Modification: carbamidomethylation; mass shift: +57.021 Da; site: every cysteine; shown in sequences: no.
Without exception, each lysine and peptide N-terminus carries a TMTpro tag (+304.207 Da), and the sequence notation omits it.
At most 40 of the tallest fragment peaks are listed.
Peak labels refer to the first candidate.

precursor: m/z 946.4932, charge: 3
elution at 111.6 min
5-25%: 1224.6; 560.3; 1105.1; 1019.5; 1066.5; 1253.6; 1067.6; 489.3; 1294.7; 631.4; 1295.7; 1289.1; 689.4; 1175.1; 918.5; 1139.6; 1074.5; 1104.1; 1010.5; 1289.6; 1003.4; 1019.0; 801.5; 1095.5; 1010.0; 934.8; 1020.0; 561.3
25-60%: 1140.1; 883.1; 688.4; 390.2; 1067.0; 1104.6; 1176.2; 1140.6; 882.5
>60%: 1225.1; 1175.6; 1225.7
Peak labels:
m/z 390.2: y4
m/z 489.3: y5
m/z 560.3: y6
m/z 561.3: y6 13C
m/z 631.4: y7
m/z 688.4: y8
m/z 689.4: y8 13C
m/z 801.5: y9
m/z 882.5: b14++
m/z 1003.4: y11
m/z 1019.5: b17++
m/z 1066.5: b18-H2O++ or a8
m/z 1074.5: y12
m/z 1104.1: b19++
m/z 1139.6: b20++
m/z 1175.6: b21++
m/z 1224.6: b22++
m/z 1289.1: b24++
m/z 1294.7: b10
m/z 1295.7: b10 13C
Rank 1: GVN(deam)GAENFSIIENLADSLGAAVGASR
Estimated probability: 65%
Alternative assignments: GVNGAEN(deam)FSIIENLADSLGAAVGASR (confidence 10%)
The doubt is over which residue is modified.
Observed mass: 2836.458 Da

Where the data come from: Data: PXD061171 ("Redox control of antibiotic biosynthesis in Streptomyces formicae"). The sample under study is from Streptomyces formicae. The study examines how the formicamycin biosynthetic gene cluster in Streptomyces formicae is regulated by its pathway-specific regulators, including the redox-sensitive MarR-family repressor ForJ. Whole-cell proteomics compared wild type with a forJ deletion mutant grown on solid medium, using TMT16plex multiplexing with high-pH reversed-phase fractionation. Sample details: material: whole-cell biomass; medium: SFM agar; time: 5 days growth. The enzyme used for digestion was trypsin. Peptides were fragmented with CID and the spectra were recorded on Orbitrap Eclipse. Low-resolution MS/MS; allow 0.5 m/z on fragment masses.